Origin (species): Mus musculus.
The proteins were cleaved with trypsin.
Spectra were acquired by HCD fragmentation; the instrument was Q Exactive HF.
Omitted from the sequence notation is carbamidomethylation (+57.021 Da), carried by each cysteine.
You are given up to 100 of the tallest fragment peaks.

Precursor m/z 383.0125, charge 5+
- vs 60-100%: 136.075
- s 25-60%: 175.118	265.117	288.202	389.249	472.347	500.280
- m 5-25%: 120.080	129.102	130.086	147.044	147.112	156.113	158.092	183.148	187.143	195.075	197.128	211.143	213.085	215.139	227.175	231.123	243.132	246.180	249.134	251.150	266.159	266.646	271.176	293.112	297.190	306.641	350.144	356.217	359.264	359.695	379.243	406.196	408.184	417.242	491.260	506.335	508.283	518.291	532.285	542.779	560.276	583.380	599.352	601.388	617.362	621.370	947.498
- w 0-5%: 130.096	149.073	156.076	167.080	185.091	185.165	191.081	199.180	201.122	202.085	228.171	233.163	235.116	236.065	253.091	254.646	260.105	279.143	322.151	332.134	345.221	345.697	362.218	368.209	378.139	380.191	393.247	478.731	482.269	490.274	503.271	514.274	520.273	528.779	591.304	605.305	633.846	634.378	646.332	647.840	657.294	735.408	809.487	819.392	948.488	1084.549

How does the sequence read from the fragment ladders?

In neutral form, the 5+ precursor at m/z 383.0125 has a mass of 1910.026 Da.

y series, reading in from the C-terminus, initial value water plus a proton (19.018):
y1 175.118: +156.100 = R
y2 288.202: +113.084 = L/I
y3 389.249: +101.047 = T
y4 518.291: +129.042 = E
y5 617.362: +99.071 = V
Remainder from the last y ion to MH+: 1293.67 = an unread stretch

The b series is read from the N-terminus and starts from a proton (1.007):
b2 266.159: +265.152 = a gap that could be H + K
b3 379.243: +113.084 = L/I
b4 508.283: +129.040 = E
b5 621.370: +113.087 = L/I
b6 735.408: +114.038 = N
b8 947.498: +212.090 = a gap that could be D + P
b9 1084.549: +137.051 = H

Given the precursor mass, the b ion at 1084.549 and the y ion at 617.362 break bonds that are 210.13 apart: a gap that could be L/I + P

These steps get as far as <gap 265.152>LELN<gap 212.090>H<gap 210.13>VETLR, leaving the gaps open. L is written for L/I.

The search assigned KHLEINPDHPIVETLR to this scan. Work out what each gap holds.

KH weighs 265.154, for the gap of 265.152.
PD weighs 212.080, for the gap of 212.090.
PI weighs 210.137, for the gap of 210.13.
Total: 1910.037 Da calculated, 1910.026 Da from the precursor.

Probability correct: 99%
Explained peaks: 175.118 [y(1)], 389.249 [y(3)], 288.202 [y(2)], 500.280 [y(4)-H2O], 518.291 [y(4)], 350.144 [int. PDH], 249.134 [b(2)-NH3], 158.092 [y(1)-NH3], 508.283 [b(4)], 542.779 [b(9)^2+], 947.498 [b(8)], 356.217 [int. LEI], 266.159 [b(2)], 621.370 [b(5)], 617.362 [y(5)], 599.352 [y(5)-H2O], 379.243 [b(3)], 491.260 [b(4)-NH3], 560.276 [int. PDHPI], 271.176 [y(2)-NH3], 359.695 [b(6)-NH3^2+], 380.191 [int. HLE], 591.304 [b(10)^2+], 362.218 [b(3)-NH3], 735.408 [b(6)], 490.274 [b(4)-H2O], 1084.549 [b(9)], 368.209 [b(6)^2+], 809.487 [y(7)-H2O], 254.646 [b(4)^2+], 647.840 [b(11)^2+]